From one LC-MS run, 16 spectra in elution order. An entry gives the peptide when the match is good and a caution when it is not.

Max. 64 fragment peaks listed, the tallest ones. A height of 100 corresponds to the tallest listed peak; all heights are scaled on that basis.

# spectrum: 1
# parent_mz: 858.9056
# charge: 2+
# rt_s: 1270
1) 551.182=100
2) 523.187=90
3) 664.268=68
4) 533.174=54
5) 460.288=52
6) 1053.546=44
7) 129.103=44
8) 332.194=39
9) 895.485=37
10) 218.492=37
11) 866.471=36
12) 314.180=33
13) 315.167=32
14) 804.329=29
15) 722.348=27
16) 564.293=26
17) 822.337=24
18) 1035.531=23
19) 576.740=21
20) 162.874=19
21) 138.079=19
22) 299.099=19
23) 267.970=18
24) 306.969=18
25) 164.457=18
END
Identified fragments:
- y3 +QGK, 332.194
- y4 +K, 460.288
- y8, 895.485
- y10 +GT, 1053.546
- b6, 551.182
- b7 +I, 664.268
- b9 +GT, 822.337
- y1-H2O, 129.103
- y3-H2O, 314.180
- y3-NH3, 315.167
- y10-H2O, 1035.531
- b6-H2O, 533.174
- b9-H2O, 804.329
- a6, 523.187
- PNSHK internal, 564.293
Peptide matches:
- D[Dehydrated]DGGSHIGTPNSHKQGK - very weak, 15%
- DD[Dehydrated]GGSHIGTPNSHKQGK - very weak, 15%
- DDGGS[Dehydrated]HIGTPNSHKQGK - very weak, 5%
The peaks do not settle the modification site.

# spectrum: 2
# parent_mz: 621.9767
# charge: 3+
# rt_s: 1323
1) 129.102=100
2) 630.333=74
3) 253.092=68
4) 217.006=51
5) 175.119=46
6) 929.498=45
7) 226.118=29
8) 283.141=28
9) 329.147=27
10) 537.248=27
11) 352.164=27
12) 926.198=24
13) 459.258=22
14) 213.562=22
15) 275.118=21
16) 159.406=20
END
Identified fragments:
- y1 +R, 175.119
- y4 +ANV, 459.258
- y6 +GN, 630.333
- y9 +GNK, 929.498
- b2 +HD, 253.092
- b3 +V, 352.164
- b5 +NA, 537.248
- DVN internal, 329.147
Peptide matches:
- HDVNAAGNGVGNKGNANVR - strong, 90%
Modifications: none | Precursor error: -0.7 ppm | Explained intensity: 53% | Cleavages seen: 7 of 18 | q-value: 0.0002 | Specificity: one end was not made by the enzyme

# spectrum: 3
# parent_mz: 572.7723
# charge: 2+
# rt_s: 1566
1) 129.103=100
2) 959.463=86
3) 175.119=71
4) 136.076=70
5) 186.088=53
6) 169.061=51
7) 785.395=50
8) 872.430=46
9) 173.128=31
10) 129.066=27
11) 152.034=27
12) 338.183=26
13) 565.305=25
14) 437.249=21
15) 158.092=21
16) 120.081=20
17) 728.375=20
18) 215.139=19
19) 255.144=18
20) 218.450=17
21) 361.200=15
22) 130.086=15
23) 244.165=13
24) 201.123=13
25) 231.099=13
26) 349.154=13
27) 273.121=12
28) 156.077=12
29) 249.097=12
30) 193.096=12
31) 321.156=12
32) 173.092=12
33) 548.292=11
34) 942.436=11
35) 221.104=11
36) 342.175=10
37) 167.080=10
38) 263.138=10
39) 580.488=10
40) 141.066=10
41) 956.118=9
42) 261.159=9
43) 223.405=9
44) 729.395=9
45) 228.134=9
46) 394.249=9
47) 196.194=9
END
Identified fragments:
- y1 +R, 175.119
- y2 +Y, 338.183
- y3 +V, 437.249
- y4 +Q, 565.305
- y5 +Y, 728.375
- y6 +G, 785.395
- y7 +S, 872.430
- y8 +S, 959.463
- b2 +GQ, 186.088
- b3 +S, 273.121
- y2-NH3, 321.156
- y8-NH3, 942.436
- b2-NH3, 169.061
- a2, 158.092
- QV internal, 228.134
- VY internal, 263.138
- GYQ internal, 349.154
- Y immonium, 136.076
Peptide matches:
- GQSSGYQVYR - very strong, 99%
Modifications: none | Precursor error: -0.7 ppm | Explained intensity: 55% | Cleavages seen: 8 of 9 | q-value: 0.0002 | Specificity: one end was not made by the enzyme

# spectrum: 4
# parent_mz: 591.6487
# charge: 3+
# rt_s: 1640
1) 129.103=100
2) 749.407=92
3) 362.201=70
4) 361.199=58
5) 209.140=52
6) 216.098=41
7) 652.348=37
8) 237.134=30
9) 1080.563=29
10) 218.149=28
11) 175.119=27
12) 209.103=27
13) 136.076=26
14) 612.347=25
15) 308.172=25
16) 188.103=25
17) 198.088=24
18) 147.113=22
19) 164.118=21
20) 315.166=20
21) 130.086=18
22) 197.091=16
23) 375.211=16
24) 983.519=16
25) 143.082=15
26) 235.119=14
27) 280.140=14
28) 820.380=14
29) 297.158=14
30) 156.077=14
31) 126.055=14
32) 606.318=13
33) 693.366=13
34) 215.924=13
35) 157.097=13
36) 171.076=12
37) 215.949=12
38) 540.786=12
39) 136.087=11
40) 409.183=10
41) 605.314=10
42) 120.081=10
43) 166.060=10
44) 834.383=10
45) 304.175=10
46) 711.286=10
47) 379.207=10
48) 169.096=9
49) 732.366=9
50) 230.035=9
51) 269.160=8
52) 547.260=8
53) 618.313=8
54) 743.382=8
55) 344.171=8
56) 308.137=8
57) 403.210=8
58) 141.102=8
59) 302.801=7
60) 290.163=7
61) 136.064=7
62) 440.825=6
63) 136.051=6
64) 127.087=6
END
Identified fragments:
- y1 +H, 156.077
- y6, 652.348
- y7 +P, 749.407
- y7(2+), 375.211
- y9 +PH, 983.519
- y10 +P, 1080.563
- y10(2+), 540.786
- b2 +NT, 216.098
- b3 +V, 315.166
- b7, 693.366
- y7-NH3, 732.366
- b2-H2O, 198.088
- b3-H2O, 297.158
- b6-NH3, 605.314
- a2, 188.103
- AHA internal, 280.140
- VAH internal, 308.172
- VAHA internal, 379.207
- HAPP internal, 403.210
Peptide matches:
- NTVVAHAPPHPPVRGSH - strong, 90%
Modifications: none | Precursor error: +0.7 ppm | Explained intensity: 34% | Cleavages seen: 7 of 16 | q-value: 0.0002 | Specificity: one end was not made by the enzyme

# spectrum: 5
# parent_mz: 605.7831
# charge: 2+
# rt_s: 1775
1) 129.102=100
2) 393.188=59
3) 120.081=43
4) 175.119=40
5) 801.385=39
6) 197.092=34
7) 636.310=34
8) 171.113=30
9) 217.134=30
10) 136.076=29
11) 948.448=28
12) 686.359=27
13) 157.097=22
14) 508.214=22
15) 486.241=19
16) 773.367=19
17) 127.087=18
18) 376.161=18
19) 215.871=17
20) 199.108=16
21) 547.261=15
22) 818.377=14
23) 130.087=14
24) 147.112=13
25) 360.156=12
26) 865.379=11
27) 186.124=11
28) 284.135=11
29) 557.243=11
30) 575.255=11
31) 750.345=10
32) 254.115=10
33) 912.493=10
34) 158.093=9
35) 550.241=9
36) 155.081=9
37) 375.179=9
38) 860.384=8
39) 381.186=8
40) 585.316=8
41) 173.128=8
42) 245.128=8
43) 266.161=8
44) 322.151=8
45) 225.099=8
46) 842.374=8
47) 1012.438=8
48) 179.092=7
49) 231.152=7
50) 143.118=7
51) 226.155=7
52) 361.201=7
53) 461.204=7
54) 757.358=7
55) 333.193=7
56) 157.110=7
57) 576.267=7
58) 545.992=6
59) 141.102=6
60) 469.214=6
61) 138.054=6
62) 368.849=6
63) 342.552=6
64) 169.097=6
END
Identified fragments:
- y1 +R, 175.119
- y2 +M[Oxidation], 322.151
- y4 +NN, 550.241
- y6 +TV, 750.345
- y7 +D, 865.379
- y8 +F, 1012.438
- b2 +TP, 199.108
- b4 +FD, 461.204
- y1-NH3, 158.093
- y4-CH4SO, 486.241
- y6-CH4SO, 686.359
- y7-CH4SO, 801.385
- y8-CH4SO, 948.448
- b7-H2O, 757.358
- a2, 171.113
- F immonium, 120.081
Peptide matches:
- TPFDTVNNM[Oxidation]R - strong, 90%
Modifications: oxidation on M9 | Precursor error: +5.6 ppm | Explained intensity: 30% | Cleavages seen: 6 of 9 | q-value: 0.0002 | Specificity: one end was not made by the enzyme

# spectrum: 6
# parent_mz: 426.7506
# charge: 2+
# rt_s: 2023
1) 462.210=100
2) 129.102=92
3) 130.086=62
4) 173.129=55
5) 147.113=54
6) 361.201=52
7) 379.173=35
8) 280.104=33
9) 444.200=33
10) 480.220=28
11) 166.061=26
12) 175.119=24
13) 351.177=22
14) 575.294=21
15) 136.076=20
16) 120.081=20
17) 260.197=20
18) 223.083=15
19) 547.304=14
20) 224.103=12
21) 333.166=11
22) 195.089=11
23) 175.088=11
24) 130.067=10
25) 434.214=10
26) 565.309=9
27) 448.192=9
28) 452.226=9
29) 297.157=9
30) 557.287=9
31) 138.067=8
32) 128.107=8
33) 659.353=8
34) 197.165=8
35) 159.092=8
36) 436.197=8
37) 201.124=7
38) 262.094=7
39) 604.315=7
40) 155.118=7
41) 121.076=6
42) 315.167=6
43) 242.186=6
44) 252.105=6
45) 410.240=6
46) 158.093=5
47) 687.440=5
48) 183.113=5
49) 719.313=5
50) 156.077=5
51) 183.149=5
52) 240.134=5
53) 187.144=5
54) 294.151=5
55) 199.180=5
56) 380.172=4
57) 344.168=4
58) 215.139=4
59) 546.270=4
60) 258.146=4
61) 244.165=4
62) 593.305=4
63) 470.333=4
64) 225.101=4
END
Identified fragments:
- y1 +K, 147.113
- y2 +I, 260.197
- y7, 687.440
- b1 +[Formyl]-H, 166.061
- b2 +G, 223.083
- b3 +G, 280.104
- b4 +V, 379.173
- b5 +T, 480.220
- b6 +L, 593.305
- b6(2+), 297.157
- y1-H2O, 129.102
- y1-NH3, 130.086
- y2-H2O, 242.186
- b3-H2O, 262.094
- b5-H2O, 462.210
- b6-H2O, 575.294
- a1, 138.067
- a2, 195.089
- a4, 351.177
- a5, 452.226
- a6, 565.309
- VT-CO internal, 173.129
- VT-H2O internal, 183.113
- TL-CO internal, 187.144
- VT internal, 201.124
- TL internal, 215.139
- GVT-H2O internal, 240.134
- GVT internal, 258.146
- GGVT internal, 315.167
Peptide matches:
- [Formyl]-HGGVTLIK - strong, 85%
Modifications: formylation on the N-terminus | Precursor error: +0.2 ppm | Explained intensity: 65% | Cleavages seen: 7 of 7 | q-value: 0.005

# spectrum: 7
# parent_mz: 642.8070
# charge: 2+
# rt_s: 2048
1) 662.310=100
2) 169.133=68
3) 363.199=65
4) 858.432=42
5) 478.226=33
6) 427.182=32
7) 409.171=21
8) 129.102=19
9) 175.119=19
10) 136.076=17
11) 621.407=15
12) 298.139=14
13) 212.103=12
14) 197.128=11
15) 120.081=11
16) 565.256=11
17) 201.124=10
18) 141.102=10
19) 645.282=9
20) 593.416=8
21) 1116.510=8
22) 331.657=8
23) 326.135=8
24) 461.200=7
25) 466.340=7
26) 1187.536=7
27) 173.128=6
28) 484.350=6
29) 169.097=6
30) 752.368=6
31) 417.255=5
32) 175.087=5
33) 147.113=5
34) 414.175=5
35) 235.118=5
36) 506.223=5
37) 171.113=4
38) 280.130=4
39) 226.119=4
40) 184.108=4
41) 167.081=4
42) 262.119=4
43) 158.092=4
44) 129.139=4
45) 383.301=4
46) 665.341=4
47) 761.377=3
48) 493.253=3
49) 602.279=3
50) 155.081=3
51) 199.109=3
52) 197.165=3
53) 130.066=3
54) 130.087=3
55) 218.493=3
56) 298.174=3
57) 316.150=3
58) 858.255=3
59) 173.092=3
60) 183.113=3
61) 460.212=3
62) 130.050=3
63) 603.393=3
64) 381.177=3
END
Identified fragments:
- y1 +R, 175.119
- y5, 493.253
- y7 +TA, 665.341
- y8 +S, 752.368
- y12, 1116.510
- y13 +A, 1187.536
- b2 +PA, 169.097
- b3 +G, 226.119
- y1-NH3, 158.092
- a2, 141.102
- F immonium, 120.081
- Y immonium, 136.076
Peptide matches:
- PAGGSYSTAGFGGR - weak, 60%

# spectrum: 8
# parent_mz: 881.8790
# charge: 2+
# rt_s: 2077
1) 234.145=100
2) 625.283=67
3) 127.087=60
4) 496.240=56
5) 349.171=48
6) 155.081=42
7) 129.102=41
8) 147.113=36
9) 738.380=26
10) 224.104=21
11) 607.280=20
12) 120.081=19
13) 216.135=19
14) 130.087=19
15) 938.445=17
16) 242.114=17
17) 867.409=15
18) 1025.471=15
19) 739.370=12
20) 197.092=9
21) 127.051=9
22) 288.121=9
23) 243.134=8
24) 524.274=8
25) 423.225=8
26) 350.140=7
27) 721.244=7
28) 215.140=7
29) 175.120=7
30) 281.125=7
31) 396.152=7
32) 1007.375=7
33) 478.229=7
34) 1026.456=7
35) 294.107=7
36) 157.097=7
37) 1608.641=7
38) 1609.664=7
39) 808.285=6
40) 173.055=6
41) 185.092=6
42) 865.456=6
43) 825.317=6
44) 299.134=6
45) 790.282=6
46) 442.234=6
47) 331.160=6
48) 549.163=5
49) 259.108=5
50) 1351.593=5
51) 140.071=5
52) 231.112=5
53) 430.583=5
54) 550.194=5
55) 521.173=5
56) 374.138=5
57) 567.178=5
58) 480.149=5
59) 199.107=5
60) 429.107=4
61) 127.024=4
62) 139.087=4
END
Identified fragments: nothing assigned
Peptide matches: not identified

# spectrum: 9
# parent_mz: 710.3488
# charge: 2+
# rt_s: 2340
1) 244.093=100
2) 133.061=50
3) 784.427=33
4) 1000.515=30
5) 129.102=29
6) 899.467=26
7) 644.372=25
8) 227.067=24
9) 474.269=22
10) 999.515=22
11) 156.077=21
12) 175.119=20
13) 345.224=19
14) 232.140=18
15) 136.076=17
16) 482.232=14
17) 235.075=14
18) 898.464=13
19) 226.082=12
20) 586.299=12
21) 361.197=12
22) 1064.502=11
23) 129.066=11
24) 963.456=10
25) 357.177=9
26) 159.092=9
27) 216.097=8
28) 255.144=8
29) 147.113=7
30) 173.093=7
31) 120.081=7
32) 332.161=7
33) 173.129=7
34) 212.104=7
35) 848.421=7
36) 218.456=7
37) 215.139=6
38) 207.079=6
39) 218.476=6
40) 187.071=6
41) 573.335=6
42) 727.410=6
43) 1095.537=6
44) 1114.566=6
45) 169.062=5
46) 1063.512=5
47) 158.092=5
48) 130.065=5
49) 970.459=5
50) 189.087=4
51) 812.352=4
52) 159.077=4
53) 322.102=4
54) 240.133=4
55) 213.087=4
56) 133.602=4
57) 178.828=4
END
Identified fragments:
- y1 +R, 175.119
- y2 +G, 232.140
- y3 +L, 345.224
- y4 +E, 474.269
- y5 +V, 573.335
- y6 +A, 644.372
- y8 +GM[Oxidation], 848.421
- y10 +TN, 1063.512
- b2 +DQ, 244.093
- b3 +L, 357.177
- y1-NH3, 158.092
- y7-CH4SO, 727.410
- y8-CH4SO, 784.427
- y10-CH4SO, 999.515
- b2-H2O, 226.082
- b2-NH3, 227.067
- a2, 216.097
Peptide matches:
- DQLTNGM[Oxidation]AVELGR - very strong, 99%
Modifications: oxidation on M7 | Precursor error: +0.5 ppm | Explained intensity: 45% | Cleavages seen: 9 of 12 | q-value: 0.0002 | Specificity: one end was not made by the enzyme

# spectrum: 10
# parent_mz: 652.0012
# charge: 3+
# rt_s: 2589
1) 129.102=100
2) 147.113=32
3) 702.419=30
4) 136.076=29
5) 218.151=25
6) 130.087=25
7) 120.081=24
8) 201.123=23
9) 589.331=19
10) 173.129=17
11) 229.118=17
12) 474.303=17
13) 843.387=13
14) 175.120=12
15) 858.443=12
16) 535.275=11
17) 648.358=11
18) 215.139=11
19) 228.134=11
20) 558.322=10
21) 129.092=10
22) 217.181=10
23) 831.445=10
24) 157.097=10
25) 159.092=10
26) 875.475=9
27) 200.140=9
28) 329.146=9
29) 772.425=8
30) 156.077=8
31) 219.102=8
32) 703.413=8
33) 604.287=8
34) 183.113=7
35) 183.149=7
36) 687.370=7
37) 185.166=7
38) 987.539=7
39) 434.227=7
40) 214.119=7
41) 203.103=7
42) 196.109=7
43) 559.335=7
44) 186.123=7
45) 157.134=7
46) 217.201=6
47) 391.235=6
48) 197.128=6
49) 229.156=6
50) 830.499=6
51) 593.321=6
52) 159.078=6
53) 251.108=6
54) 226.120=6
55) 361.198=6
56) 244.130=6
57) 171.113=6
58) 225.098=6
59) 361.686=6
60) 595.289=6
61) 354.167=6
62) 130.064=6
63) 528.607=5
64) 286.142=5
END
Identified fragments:
- y1 +K, 147.113
- y2 +A, 218.151
- y4 +TD, 434.227
- y5 +T, 535.275
- y6 +L, 648.358
- y8 +QV, 875.475
- b1 +[Formyl]-K, 157.097
- b2 +G, 214.119
- b3 +D, 329.146
- b8, 843.387
- b11(2+) +HVQ, 604.287
- y1-NH3, 130.087
- y2-H2O, 200.140
- y2-NH3, 201.123
- b2-H2O, 196.109
- b11-H2O(2+), 595.289
- a1, 129.102
- a2, 186.123
- LT-H2O internal, 197.128
- TT internal, 203.103
- LT internal, 215.139
- NL internal, 228.134
- LD internal, 229.118
Peptide matches:
- [Formyl]-KGDATNLDHVQVLTTDAK - moderate, 80%
- K[Formyl]GDATNLDHVQVLTTDAK - very weak, 5%
The peaks do not settle the modification site.

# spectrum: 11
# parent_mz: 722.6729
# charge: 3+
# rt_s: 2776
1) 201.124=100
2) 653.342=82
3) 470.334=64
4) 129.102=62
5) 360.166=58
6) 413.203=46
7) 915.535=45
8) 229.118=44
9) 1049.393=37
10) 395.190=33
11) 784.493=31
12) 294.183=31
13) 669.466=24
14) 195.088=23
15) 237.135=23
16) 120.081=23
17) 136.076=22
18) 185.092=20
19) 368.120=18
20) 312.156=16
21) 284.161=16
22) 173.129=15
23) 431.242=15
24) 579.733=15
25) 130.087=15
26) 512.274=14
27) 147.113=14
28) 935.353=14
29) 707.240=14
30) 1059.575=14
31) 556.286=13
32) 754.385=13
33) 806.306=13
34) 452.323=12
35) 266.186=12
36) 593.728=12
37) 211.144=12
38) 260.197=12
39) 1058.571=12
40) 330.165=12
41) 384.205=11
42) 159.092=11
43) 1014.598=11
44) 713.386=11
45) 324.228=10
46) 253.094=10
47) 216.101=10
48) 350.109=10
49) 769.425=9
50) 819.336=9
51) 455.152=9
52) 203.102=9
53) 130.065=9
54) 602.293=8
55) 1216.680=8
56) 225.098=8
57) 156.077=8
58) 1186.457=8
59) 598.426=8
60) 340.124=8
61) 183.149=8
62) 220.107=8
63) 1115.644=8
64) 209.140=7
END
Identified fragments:
- y3 +HGF, 360.166
- y5 +PV, 556.286
- y6 +P, 653.342
- y7 +T, 754.385
- b3 +DDH, 368.120
- b4 +S, 455.152
- b6 +HD, 707.240
- b7 +V, 806.306
- b8 +E, 935.353
- b9 +N, 1049.393
- b10 +H, 1186.457
- b10(2+), 593.728
- b3-H2O, 350.109
- a3, 340.124
- PPV internal, 294.183
- PPVH internal, 431.242
- F immonium, 120.081
Peptide matches:
- DDHSHDVENHIITPPVHGF - very strong, 99%
Modifications: none | Precursor error: +2.0 ppm | Explained intensity: 29% | Cleavages seen: 11 of 18 | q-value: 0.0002 | Specificity: one end was not made by the enzyme

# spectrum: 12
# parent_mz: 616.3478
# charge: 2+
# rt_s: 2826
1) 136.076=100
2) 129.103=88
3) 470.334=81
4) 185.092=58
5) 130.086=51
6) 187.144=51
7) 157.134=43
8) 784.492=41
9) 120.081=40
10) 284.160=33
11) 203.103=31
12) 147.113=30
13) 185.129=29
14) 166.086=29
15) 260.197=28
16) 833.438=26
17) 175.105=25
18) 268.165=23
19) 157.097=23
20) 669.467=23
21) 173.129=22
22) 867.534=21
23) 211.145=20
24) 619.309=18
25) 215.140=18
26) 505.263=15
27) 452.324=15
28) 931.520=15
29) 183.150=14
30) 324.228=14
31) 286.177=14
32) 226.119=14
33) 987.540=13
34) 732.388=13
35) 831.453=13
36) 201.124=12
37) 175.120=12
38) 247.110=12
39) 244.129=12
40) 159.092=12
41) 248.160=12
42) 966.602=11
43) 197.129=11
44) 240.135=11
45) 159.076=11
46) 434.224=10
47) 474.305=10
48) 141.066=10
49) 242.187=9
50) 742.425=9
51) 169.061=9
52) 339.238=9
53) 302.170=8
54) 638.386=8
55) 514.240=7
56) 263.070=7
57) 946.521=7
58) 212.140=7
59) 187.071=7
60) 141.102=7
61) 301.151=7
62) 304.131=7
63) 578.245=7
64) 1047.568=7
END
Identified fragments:
- y1 +K, 147.113
- y2 +T, 248.160
- y4 +GE, 434.224
- y5 +A, 505.263
- y6 +N, 619.309
- y7 +I, 732.388
- y8 +T, 833.438
- y9 +L, 946.521
- y10 +T, 1047.568
- b2 +AL, 185.129
- b3 +T, 286.177
- y1-H2O, 129.103
- y1-NH3, 130.086
- y6-H2O(2+), 301.151
- b3-H2O, 268.165
- a2, 157.134
Peptide matches:
- ALTLTINAGETK - weak, 50%
- ALTLTLNAGETK - weak, 50%
Mass alone cannot separate the I and L versions.

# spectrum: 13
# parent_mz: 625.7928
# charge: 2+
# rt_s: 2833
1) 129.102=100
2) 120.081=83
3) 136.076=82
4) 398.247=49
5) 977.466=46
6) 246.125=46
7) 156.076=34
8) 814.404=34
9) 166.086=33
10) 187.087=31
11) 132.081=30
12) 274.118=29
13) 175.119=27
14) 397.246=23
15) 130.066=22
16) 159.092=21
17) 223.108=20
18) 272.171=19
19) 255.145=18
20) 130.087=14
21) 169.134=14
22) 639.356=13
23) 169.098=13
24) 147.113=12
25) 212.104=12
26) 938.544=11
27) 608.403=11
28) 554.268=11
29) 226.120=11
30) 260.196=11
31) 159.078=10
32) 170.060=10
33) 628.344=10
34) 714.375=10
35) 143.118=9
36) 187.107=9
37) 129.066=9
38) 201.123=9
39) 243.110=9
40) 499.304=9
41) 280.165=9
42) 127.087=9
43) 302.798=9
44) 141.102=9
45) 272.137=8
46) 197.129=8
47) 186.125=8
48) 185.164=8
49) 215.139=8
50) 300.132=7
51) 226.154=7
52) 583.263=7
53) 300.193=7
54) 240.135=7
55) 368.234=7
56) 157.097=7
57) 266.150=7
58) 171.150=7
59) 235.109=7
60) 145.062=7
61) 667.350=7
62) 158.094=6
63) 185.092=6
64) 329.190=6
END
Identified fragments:
- y1 +R, 175.119
- y2 +P, 272.171
- y5 +ENL, 628.344
- y7 +GE, 814.404
- y8 +Y, 977.466
- b2 +SW, 274.118
- y1-NH3, 158.094
- y2-NH3, 255.145
- a2, 246.125
- Y immonium, 136.076
- W immonium, 159.092
Peptide matches:
- SWYGEENLPR - very strong, 99%
Modifications: none | Precursor error: -1.4 ppm | Explained intensity: 29% | Cleavages seen: 5 of 9 | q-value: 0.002 | Specificity: one end was not made by the enzyme

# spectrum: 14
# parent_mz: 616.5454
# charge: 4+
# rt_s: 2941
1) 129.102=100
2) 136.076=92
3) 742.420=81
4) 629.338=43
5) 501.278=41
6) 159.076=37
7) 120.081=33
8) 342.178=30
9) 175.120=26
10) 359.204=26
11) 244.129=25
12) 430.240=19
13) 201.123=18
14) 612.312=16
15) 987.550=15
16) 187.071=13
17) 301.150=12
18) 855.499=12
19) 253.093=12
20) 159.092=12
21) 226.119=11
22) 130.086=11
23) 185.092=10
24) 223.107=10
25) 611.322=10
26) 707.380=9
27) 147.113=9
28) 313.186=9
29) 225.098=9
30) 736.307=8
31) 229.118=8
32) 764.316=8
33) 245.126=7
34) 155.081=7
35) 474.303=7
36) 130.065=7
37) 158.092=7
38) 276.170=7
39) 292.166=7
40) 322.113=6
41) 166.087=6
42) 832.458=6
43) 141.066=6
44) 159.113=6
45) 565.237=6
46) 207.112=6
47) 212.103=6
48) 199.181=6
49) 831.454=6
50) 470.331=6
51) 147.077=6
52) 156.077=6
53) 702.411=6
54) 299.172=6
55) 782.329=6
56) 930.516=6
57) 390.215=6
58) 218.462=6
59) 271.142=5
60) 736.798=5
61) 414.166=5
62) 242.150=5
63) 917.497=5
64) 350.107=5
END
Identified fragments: nothing assigned
Peptide matches: unknown

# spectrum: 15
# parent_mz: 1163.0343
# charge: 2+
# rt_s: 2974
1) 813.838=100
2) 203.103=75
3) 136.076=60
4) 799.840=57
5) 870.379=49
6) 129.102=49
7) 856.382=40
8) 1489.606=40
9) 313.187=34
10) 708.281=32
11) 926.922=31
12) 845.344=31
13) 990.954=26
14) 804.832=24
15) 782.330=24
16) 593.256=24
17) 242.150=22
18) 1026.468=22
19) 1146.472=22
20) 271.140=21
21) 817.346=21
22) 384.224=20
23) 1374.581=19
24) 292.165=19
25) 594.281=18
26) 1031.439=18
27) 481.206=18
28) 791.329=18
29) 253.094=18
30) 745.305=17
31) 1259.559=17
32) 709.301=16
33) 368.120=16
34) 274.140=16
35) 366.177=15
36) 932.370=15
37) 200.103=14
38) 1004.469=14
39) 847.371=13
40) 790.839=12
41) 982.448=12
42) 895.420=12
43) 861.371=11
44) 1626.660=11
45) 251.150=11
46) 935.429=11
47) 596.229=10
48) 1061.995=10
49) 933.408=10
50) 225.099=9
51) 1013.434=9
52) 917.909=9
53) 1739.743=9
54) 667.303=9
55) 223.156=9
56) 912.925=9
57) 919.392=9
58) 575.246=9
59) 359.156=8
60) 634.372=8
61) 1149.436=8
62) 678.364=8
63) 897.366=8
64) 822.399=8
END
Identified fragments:
- y2 +PS, 203.103
- y3 +A, 274.140
- b5, 593.256
- b6 +D, 708.281
- b7 +H, 845.344
- b8 +S, 932.370
- b9 +V, 1031.439
- b10 +D, 1146.472
- b11 +I, 1259.559
- b12 +D, 1374.581
- b13 +D, 1489.606
- b13(2+), 745.305
- b14 +H, 1626.660
- b14(2+), 813.838
- b15 +I, 1739.743
- b15(2+), 870.379
- b16(2+) +L, 926.922
- b17(2+) +Q, 990.954
- b18(2+) +A, 1026.468
- b19(2+) +A, 1061.995
- b5-H2O, 575.246
- b9-H2O, 1013.434
- b14-H2O(2+), 804.832
- b15-H2O(2+), 861.371
- b16-H2O(2+), 917.909
- b17-NH3(2+), 982.448
- a7, 817.346
- QA internal, 200.103
- HI-CO internal, 223.156
- HS internal, 225.099
- LQ internal, 242.150
- HI internal, 251.150
- DH internal, 253.094
- QAA internal, 271.140
- YK internal, 292.165
- LQA internal, 313.187
- KDD internal, 359.156
- DHI internal, 366.177
- DDH internal, 368.120
- LQAA internal, 384.224
- IDDH internal, 481.206
- Y immonium, 136.076
Peptide matches:
- DAYKDDHSVDIDDHILQAAPS - very strong, 99%
Modifications: none | Precursor error: -0.7 ppm | Explained intensity: 73% | Cleavages seen: 15 of 20 | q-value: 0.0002 | Specificity: one end was not made by the enzyme

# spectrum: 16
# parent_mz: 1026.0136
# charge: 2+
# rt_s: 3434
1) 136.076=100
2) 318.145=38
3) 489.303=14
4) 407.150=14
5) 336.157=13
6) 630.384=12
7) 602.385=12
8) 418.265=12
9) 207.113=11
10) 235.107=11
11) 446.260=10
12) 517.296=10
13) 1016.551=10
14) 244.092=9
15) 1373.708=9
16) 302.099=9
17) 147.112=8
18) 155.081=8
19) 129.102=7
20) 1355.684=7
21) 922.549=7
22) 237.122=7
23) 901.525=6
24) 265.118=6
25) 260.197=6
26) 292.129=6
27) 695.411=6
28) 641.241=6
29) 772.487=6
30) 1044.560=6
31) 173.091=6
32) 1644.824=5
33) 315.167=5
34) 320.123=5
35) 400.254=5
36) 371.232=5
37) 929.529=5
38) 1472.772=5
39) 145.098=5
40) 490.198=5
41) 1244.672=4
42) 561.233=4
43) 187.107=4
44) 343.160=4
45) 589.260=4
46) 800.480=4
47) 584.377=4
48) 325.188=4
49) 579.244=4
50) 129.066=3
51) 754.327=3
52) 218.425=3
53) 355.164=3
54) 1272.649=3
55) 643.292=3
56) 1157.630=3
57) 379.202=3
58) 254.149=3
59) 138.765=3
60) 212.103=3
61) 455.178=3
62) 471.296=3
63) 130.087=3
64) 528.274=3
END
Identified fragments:
- y1 +K, 147.112
- y2 +L, 260.197
- y4 +GT, 418.265
- y5 +A, 489.303
- y6 +L, 602.385
- y8 +GI, 772.487
- y9 +E, 901.525
- y10 +D, 1016.551
- y12 +DI, 1244.672
- y13 +T[Formyl], 1373.708
- y14 +V, 1472.772
- y16 +GD, 1644.824
- b2 +AT, 173.091
- b3 +Y, 336.157
- b6 +AGD, 579.244
- y1-H2O, 129.102
- y1-NH3, 130.087
- y4-H2O, 400.254
- y5-H2O, 471.296
- y6-H2O, 584.377
- y13-H2O, 1355.684
- b2-H2O, 155.081
- b3-H2O, 318.145
- b6-H2O, 561.233
- a2, 145.098
- AG internal, 129.066
- YA-CO internal, 207.113
- YA internal, 235.107
- TY-CO internal, 237.122
- AGD internal, 244.092
- TY internal, 265.118
- YAG internal, 292.129
- DEG internal, 302.099
- AGDV internal, 343.160
- Y immonium, 136.076
Peptide matches:
- ATYAGDVT[Formyl]DIDEGILAGTLK - moderate, 70%

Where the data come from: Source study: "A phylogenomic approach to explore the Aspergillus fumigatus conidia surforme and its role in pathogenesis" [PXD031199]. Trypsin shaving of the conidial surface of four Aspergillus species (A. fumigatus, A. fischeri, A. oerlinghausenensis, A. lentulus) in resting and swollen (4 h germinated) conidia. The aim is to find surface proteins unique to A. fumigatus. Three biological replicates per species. Trypsin shaving of 1e9 conidia for 5 min at 37 C, filtered, acidified, dried; nanoLC (C18, 90 min gradient) on Q Exactive HF, Top15 DDA, positive mode. Sample conditions: material: conidial surface peptides (trypsin shaving); medium: potato dextrose agar. Protein cleavage by trypsin. Analysis was carried out on Q Exactive HF.